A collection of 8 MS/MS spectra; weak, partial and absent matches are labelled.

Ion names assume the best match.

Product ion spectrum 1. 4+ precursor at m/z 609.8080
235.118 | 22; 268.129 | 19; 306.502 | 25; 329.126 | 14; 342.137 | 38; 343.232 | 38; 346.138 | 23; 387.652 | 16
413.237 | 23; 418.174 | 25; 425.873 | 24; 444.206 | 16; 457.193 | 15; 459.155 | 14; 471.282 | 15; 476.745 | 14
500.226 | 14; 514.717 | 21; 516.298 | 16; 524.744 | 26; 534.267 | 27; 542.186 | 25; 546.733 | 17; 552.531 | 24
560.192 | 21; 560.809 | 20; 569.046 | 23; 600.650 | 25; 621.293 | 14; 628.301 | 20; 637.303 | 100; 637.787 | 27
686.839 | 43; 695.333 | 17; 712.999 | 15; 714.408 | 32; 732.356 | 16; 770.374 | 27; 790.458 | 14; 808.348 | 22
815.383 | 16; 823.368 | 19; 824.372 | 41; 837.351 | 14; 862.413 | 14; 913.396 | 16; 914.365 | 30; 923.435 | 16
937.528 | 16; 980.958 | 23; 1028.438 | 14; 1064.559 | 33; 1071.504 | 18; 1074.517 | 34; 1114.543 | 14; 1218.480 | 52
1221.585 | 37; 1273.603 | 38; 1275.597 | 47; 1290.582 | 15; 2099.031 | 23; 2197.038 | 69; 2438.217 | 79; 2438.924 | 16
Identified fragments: {"343.232": "y3", "471.282": "y4", "714.408": "y6", "1273.603": "y10", "637.303": "y10++", "686.839": "y11++", "815.383": "y13++", "980.958": "y16++", "732.356": "y18+++", "1064.559": "b9", "628.301": "y10-H2O++", "444.206": "internal SQEV", "560.192": "internal PEDW[+31.9898]"}
Likeliest peptide: IKPHLMSQEVPEDW[+31.9898]DKQPVK, probability 35%

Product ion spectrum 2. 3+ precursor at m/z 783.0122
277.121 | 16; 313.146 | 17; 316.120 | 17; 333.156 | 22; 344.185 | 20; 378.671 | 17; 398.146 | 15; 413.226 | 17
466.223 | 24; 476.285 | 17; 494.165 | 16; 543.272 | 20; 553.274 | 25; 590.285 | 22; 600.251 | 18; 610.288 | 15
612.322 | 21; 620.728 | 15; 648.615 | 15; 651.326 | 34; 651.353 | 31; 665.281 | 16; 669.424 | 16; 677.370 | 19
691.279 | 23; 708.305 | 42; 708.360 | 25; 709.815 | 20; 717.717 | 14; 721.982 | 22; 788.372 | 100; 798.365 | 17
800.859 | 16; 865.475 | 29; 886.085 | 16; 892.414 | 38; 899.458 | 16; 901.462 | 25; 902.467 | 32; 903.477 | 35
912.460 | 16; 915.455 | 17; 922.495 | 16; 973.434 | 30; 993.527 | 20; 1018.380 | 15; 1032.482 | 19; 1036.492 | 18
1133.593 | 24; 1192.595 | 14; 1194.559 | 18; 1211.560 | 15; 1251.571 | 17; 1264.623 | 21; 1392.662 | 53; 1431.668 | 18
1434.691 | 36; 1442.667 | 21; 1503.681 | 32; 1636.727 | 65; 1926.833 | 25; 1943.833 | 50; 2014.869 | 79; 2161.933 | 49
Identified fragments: {"651.326": "y5", "788.372": "y6", "901.462": "y7", "553.274": "y9++", "1192.595": "y10", "1392.662": "y12", "1636.727": "y14", "892.414": "y15++", "1943.833": "y16", "2014.869": "y17", "2161.933": "y18", "333.156": "b3", "1503.681": "y13-H2O", "1926.833": "y16-NH3"}
Likeliest peptide: NAFAC[+57.0215]FDEEASGFIHED[-18.0106]HLR, probability 55%; NAFAC[+57.0215]FDEEASGFIHE[-18.0106]DHLR, probability 30%
Positional isomers that this scan does not fully resolve.
Protein: Myosin regulatory light polypeptide 9 (Myl9, Q9CQ19)

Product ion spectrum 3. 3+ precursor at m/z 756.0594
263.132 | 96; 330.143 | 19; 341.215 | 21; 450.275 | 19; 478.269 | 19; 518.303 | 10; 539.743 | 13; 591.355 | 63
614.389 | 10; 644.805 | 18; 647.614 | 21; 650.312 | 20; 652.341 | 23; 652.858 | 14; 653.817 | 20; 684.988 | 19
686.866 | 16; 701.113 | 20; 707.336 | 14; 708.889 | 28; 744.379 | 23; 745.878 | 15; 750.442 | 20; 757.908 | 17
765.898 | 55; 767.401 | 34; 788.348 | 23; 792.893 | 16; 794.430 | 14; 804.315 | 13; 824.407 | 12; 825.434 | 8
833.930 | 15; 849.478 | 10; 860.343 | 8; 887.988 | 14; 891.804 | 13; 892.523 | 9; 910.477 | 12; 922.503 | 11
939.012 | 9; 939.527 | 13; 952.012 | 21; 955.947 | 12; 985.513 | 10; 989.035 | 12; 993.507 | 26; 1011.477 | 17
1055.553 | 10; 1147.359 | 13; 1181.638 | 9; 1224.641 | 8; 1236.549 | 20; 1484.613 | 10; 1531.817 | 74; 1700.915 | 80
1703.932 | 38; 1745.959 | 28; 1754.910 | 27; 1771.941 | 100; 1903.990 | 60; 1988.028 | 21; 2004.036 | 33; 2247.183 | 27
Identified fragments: {"263.132": "y2", "341.215": "b3", "478.269": "b4", "591.355": "b5", "892.523": "b8", "765.898": "b14++", "1700.915": "b16", "1771.941": "b17", "952.012": "b18++", "2004.036": "b19", "1011.477": "y19-H2O++", "1754.910": "b17-NH3", "993.507": "b19-H2O++"}
Likeliest peptide: ILNHIMAVTTHALDIGAMTPF, probability 40%

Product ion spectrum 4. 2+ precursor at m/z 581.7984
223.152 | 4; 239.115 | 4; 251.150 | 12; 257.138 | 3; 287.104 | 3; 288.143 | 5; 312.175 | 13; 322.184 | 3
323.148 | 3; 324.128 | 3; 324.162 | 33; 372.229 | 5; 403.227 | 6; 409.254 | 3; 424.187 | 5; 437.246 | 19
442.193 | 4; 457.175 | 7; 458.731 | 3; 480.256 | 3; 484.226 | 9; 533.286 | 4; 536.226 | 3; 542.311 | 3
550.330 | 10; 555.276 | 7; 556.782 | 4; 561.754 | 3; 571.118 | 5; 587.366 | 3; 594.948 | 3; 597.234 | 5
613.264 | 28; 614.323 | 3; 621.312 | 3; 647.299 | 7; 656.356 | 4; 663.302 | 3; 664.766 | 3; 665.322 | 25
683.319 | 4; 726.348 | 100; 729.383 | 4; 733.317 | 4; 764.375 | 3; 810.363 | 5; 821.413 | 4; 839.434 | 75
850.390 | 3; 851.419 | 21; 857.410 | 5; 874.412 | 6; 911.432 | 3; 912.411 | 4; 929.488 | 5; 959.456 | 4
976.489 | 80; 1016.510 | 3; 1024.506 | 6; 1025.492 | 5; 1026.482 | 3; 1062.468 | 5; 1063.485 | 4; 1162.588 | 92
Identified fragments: {"312.175": "y2", "484.226": "y4", "613.264": "y5", "726.348": "y6", "839.434": "y7", "976.489": "y8", "324.162": "b3", "437.246": "b4", "550.330": "b5", "851.419": "b8", "821.413": "y7-H2O", "959.456": "y8-NH3", "409.254": "a4", "1162.588": "precursor", "223.152": "internal HI-CO", "251.150": "internal HI"}
Likeliest peptide: SVHIIEGDHR, probability 99%
Modified residues: none
Formula: C49H79N17O16
Share of listed intensity explained: 70%
Bonds covered: 6 of 9
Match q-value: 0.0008
Protein: Fatty acid synthase (Fasn, P19096)

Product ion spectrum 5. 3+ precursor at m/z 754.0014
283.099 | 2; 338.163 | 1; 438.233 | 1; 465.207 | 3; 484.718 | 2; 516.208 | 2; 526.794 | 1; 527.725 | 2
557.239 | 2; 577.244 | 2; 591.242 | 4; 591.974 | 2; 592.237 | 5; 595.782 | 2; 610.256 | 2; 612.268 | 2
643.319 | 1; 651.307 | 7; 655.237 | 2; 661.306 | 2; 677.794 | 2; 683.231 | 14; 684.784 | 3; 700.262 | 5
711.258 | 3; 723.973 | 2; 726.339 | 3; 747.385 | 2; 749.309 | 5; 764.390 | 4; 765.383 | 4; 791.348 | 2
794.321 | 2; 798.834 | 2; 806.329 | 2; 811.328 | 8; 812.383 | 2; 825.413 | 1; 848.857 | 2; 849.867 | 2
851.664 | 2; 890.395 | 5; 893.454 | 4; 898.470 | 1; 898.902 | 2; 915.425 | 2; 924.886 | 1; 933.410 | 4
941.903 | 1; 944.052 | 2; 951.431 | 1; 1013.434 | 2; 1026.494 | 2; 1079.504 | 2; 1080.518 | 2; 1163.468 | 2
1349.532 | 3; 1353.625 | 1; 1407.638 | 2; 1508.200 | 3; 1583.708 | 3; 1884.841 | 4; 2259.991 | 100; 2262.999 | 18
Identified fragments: {"465.207": "y4", "651.307": "y6", "764.390": "y7", "893.454": "y8", "1079.504": "y9", "595.782": "y10++", "661.306": "y17+++", "1013.434": "b8", "591.242": "b10++", "848.857": "b14++", "941.903": "b16++", "747.385": "y7-NH3", "683.231": "b5-H2O", "811.328": "b6-H2O", "1163.468": "b10-H2O", "1349.532": "b11-H2O", "933.410": "b16-NH3++"}
Likeliest peptide: M[+15.9949]MVYC[+57.0215]KPSGE[-18.0106]WEISVSC[+57.0215]AK, probability 35%; M[+15.9949]MVYC[+57.0215]KPS[-18.0106]GEWEISVSC[+57.0215]AK, probability 20%; MM[+15.9949]VYC[+57.0215]KPSGE[-18.0106]WEISVSC[+57.0215]AK, probability 10%
Positional isomers that this scan does not fully resolve.

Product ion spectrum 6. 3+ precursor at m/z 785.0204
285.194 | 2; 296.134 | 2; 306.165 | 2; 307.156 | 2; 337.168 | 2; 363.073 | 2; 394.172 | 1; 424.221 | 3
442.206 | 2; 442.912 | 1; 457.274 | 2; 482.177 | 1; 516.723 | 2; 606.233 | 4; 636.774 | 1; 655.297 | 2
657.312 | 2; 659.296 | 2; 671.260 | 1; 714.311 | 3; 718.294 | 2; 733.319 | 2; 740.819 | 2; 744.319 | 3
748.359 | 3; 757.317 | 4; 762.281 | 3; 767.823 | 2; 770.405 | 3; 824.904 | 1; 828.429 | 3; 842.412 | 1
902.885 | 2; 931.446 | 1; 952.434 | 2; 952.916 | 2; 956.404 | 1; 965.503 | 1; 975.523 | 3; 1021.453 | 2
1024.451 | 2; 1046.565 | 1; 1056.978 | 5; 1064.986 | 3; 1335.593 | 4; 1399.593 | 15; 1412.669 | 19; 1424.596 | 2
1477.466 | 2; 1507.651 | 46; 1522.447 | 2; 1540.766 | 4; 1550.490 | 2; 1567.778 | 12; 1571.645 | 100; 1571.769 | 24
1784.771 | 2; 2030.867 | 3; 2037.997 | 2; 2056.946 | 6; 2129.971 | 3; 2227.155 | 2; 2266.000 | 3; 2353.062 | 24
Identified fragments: {"657.312": "y5", "1424.596": "y11", "1064.986": "y18++", "2266.000": "y19", "296.134": "b3", "842.412": "b8", "1024.451": "b18++", "1784.771": "y14-H2O", "2030.867": "b18-NH3"}
Likeliest peptide: SHAGVVQYSHNQMQEHVDMR, probability 70%

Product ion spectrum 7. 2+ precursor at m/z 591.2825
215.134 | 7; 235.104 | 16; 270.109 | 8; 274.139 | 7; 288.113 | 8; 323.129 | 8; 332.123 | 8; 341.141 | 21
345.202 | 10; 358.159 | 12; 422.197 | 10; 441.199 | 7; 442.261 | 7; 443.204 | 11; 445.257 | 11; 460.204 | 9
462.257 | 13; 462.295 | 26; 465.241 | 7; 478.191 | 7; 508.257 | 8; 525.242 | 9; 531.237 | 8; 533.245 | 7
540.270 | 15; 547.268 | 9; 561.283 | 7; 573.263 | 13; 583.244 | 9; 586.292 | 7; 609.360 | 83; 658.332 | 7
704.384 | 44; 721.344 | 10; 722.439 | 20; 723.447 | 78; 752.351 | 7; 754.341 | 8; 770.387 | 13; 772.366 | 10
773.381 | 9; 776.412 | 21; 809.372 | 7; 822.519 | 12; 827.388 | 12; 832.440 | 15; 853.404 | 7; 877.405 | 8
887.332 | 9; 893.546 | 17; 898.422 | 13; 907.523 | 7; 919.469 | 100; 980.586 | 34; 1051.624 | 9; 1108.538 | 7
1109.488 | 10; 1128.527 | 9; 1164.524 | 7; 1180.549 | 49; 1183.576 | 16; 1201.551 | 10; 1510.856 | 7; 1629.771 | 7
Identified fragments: {"462.257": "y4", "704.384": "y6", "832.440": "y8", "919.469": "y9", "478.191": "b5", "332.123": "b3-H2O", "573.263": "b6-H2O", "235.104": "a2", "358.159": "internal LED"}
Likeliest peptide: DFSGALEDISK, probability 75%

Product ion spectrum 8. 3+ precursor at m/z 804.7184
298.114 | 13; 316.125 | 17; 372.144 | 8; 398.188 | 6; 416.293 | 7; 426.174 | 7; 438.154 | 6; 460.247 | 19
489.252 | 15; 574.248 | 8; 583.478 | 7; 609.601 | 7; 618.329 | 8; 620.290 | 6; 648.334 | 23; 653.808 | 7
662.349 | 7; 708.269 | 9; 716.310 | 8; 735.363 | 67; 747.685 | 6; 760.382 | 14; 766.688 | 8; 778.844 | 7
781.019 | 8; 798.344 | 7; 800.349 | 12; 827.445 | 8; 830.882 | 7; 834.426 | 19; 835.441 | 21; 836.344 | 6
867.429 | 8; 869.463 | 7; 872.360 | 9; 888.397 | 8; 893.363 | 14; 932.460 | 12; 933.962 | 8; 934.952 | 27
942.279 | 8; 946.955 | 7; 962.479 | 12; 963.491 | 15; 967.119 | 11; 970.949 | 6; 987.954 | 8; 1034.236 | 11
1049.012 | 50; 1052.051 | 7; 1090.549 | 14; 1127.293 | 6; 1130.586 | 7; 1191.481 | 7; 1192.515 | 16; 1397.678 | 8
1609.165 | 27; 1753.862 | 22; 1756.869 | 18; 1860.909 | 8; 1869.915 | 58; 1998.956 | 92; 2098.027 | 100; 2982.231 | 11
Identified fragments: {"460.247": "y4", "648.334": "y6", "735.363": "y7", "834.426": "y8", "962.479": "y9", "1090.549": "y10", "934.952": "y16++", "1049.012": "y18++", "316.125": "b2", "298.114": "b2-H2O", "1191.481": "b9-H2O", "1192.515": "b9-NH3"}
Likeliest peptide: EWVEDTQLWIQQVSSTPSTR with a sodium ion in place of a proton (+21.982 Da) (unlocalised), probability 40%

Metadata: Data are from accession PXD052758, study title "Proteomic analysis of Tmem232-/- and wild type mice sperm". Sample origin: Mus musculus. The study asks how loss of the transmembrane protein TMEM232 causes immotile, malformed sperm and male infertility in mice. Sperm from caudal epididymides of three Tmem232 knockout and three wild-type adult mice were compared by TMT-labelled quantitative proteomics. Proteins were subjected to digestion with trypsin. Spectra from timsTOF Pro. Peaks come from MaxQuant's processed lists, in which most multiply charged fragments are given as 1+.